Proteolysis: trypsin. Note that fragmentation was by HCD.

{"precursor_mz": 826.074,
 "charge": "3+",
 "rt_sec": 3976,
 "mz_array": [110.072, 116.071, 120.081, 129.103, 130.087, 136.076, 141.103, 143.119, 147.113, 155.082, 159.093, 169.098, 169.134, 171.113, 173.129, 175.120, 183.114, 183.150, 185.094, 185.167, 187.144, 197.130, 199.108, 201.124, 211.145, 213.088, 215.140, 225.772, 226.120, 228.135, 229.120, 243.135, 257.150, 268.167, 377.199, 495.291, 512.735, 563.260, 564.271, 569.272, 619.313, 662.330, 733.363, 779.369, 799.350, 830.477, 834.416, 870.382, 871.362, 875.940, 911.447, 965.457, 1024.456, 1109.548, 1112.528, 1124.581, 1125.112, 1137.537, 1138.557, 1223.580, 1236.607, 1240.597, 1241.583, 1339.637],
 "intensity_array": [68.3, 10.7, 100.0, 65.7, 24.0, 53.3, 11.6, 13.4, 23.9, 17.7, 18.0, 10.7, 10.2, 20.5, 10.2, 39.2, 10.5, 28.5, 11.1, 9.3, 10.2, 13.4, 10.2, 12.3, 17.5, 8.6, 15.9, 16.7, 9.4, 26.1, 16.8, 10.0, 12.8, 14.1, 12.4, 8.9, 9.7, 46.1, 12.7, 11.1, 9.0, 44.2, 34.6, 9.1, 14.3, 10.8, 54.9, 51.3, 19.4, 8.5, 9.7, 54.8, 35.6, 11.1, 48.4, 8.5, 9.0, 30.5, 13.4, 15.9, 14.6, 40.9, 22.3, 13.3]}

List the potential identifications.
{"LNHTMSDAPGLVQFMTAVGEMAR": "90%"}

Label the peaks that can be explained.
* 110.072 = immonium H
* 120.081 = immonium F
* 141.103 = int(AP-CO)
* 143.119 = int(GL-CO)
* 155.082 = int(PG)
* 169.098 = int(AP)
* 171.113 = int(GL)
* 175.120 = y1
* 226.120 = int(APG)
* 228.135 = b2
* 268.167 = int(PGL)
* 377.199 = y3
* 495.291 = int(PGLVQ)
* 512.735 = b10 2+
* 563.260 = y5
* 569.272 = b11 2+
* 662.330 = y6
* 733.363 = y7
* 799.350 = b7
* 834.416 = y8
* 870.382 = b8
* 965.457 = y9
* 1024.456 = b10
* 1109.548 = a11
* 1112.528 = y10
* 1137.537 = b11
* 1236.607 = b12
* 1240.597 = y11
* 1339.637 = y12